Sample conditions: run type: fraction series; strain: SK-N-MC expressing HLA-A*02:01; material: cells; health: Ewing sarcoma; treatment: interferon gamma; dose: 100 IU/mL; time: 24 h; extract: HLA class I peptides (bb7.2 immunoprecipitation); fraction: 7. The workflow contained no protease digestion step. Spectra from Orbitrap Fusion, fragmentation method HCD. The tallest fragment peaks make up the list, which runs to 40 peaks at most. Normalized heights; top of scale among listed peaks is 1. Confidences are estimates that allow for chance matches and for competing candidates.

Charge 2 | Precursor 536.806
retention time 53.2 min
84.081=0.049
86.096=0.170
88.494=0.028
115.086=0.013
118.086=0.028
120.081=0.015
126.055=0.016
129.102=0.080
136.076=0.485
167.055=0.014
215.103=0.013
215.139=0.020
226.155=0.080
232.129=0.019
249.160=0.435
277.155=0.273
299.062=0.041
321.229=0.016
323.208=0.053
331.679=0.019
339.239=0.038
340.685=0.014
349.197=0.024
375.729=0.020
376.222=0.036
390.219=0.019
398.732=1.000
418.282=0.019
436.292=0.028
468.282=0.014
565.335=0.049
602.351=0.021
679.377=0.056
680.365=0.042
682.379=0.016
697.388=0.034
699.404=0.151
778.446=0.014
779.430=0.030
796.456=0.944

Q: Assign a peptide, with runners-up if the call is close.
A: YLPPKIENV (confidence 99%)

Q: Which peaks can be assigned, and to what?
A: imm(K-NH3) 84.081; imm(L/I) 86.096; y1 118.086; imm(Y) 136.076; y2-NH3 215.103; int(PK) 226.155; y2 232.129; a2 249.160; b2 277.155; int(PPK) 323.208; int(PKI) 339.239; y7-NH3++ 390.219; y7++ 398.732; int(LPPK) 436.292; int(PKIE) 468.282; int(PPKIE) 565.335; y5 602.351; int(PPKIEN) 679.377; y6-NH3 682.379; y6 699.404; y7-H2O 778.446; y7-NH3 779.430; y7 796.456

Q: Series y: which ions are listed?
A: y1, y2, y5, y6 and y7.

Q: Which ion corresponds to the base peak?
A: m/z 398.732 corresponds to y7++, i.e. the last 7 residues (PPKIENV), charge 2+.

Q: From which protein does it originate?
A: DNA repair and recombination protein RAD54B (RAD54B, Q9Y620), residues 538 to 546.

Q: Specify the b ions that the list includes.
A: b2.